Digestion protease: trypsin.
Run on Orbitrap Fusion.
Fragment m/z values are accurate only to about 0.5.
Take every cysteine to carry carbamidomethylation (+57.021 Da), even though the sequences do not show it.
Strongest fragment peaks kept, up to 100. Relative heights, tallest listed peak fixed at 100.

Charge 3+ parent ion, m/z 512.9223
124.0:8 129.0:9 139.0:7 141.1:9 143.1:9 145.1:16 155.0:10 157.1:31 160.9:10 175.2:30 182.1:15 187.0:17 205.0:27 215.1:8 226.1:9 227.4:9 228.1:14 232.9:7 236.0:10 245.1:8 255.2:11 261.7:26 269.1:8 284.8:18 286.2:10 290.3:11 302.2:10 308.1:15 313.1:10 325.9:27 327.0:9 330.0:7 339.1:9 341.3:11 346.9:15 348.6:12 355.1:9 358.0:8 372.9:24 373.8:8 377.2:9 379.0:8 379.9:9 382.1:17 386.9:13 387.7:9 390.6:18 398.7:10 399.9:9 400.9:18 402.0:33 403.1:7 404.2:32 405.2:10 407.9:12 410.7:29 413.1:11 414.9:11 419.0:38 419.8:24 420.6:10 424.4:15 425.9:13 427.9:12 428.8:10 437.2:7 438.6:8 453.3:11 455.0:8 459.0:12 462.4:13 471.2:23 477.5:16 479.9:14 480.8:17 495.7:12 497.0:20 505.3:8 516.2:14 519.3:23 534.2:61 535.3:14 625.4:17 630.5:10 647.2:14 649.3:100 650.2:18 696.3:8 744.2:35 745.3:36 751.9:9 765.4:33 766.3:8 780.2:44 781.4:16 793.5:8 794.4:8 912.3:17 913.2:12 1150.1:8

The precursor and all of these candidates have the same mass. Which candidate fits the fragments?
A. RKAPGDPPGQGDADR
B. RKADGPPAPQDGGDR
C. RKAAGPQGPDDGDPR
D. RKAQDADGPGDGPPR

RKADGPPAPQDGGDR (B). Matched b and y ions stand at 12 for A, 20 for B, 8 for C and 6 for D.

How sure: 0.99
Peak assignments: 129.0 [a1], 143.1 [b2 2+], 157.1 [y1-H2O], 175.2 [y1], 313.1 [b6 2+], 372.9 [y7 2+], 404.2 [y4], 405.2 [y4 13C], 453.3 [b4-H2O], 471.2 [b4], 505.3 [y10 2+], 519.3 [y5], 534.2 [y11 2+], 625.4 [b6], 647.2 [y6], 744.2 [y7], 793.5 [b8], 912.3 [y9], 913.2 [y9 13C]